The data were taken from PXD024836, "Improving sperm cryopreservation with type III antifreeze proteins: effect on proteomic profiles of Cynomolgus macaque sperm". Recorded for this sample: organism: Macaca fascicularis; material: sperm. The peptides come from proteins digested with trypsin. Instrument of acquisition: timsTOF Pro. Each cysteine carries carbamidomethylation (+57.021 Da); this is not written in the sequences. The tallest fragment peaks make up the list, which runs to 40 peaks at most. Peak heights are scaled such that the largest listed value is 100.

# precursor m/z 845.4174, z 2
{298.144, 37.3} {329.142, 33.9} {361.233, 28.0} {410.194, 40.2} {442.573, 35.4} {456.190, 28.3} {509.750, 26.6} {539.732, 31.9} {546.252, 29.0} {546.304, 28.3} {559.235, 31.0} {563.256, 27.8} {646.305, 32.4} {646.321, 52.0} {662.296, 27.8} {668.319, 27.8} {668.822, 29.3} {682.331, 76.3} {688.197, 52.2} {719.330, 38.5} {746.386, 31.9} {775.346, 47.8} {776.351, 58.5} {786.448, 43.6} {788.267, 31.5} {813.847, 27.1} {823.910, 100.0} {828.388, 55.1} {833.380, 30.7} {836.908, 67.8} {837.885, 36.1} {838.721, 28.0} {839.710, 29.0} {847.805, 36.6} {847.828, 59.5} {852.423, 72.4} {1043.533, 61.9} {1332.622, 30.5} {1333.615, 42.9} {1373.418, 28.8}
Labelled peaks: -
Likeliest peptide: not identified
Neutral mass: 1688.820 Da